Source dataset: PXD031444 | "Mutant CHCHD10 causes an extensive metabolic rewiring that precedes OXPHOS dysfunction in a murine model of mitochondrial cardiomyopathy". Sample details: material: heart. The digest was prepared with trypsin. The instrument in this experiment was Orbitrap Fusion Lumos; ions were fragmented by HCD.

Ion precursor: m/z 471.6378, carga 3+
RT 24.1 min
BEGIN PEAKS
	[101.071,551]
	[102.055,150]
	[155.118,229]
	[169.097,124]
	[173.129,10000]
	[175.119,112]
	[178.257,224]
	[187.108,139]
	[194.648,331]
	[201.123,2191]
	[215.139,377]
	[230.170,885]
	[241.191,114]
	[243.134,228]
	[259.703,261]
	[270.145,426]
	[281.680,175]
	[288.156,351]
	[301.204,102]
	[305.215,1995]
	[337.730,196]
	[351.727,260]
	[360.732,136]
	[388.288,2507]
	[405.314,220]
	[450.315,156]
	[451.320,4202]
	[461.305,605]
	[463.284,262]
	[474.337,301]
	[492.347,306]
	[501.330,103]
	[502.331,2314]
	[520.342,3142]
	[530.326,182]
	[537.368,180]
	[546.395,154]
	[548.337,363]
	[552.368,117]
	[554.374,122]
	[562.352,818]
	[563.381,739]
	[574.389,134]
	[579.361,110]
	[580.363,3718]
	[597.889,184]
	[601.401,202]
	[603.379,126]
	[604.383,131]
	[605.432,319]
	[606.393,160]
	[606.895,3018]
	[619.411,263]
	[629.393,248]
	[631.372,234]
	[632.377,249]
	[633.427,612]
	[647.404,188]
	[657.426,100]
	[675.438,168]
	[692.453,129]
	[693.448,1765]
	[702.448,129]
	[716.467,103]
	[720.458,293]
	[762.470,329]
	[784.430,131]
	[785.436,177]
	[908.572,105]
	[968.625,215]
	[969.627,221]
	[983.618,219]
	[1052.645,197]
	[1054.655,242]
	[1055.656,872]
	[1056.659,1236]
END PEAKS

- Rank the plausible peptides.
  TVSK[TMTpro]LEK[TMTpro] [98%]

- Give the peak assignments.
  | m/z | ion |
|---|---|
| 102.055 | imm. E |
| 169.097 | internal VS-H2O |
| 173.129 | a_2 |
| 187.108 | internal VS |
| 201.123 | b_2 |
| 215.139 | internal LE-CO |
| 243.134 | internal LE |
| 270.145 | b_3-H2O |
| 281.680 | y_2-H2O^2 |
| 288.156 | b_3 |
| 305.215 | intact tag |
| 351.727 | b_4-H2O^2 |
| 360.732 | b_4^2 |
| 451.320 | y_1 |
| 492.347 | internal SK[TMTpro]-CO |
| 502.331 | internal SK[TMTpro]-H2O |
| 520.342 | internal SK[TMTpro] |
| 546.395 | internal K[TMTpro]L |
| 554.374 | y_4-H2O^2 |
| 562.352 | y_2-H2O |
| 563.381 | y_4^2 |
| 580.363 | y_2 |
| 597.889 | y_5-H2O^2 |
| 601.401 | internal VSK[TMTpro]-H2O |
| 606.895 | y_5^2 |
| 619.411 | internal VSK[TMTpro] |
| 633.427 | internal SK[TMTpro]L |
| 675.438 | y_3-H2O |
| 693.448 | y_3 |
| 702.448 | b_4-H2O |
| 720.458 | b_4 |
| 762.470 | internal SK[TMTpro]LE |